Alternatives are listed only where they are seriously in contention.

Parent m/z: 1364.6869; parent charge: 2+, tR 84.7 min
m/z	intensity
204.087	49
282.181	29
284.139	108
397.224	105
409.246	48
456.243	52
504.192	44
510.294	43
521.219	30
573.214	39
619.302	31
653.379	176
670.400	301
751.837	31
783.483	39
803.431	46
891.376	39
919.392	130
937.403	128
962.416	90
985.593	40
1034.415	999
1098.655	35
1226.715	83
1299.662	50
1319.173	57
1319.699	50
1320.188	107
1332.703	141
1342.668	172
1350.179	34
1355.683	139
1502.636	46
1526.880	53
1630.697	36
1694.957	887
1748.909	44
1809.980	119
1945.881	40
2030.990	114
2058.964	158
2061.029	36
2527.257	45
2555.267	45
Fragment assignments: [(670.400, "y5"), (783.483, "y6 +I"), (985.593, "y8 +TT"), (1098.655, "y9 +I"), (1226.715, "y10 +Q"), (1526.880, "y13 +SNV"), (1694.957, "y15 +PA"), (1809.980, "y16 +D"), (504.192, "b4"), (919.392, "b7 +C[Carbamidomethyl]VR"), (1034.415, "b8 +D"), (1502.636, "b13"), (751.837, "b13++"), (1630.697, "b14 +Q"), (1945.881, "b17 +ITT"), (2058.964, "b18 +I"), (653.379, "y5-NH3"), (1355.683, "prec-H2O++"), (284.139, "internal PW"), (397.224, "internal IPW")]
Rank 1: WN[Ammonia-loss]GYC[Carbamidomethyl]VRDPASNVQITTIPWIVR
Reliability: 0.30
Precursor neutral mass: 2727.359 Da

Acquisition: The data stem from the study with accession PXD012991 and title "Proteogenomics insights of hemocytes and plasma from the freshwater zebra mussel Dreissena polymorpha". In terms of species, the sample is from Dreissena polymorpha. Protease for the digest: trypsin. Instrument: Q Exactive.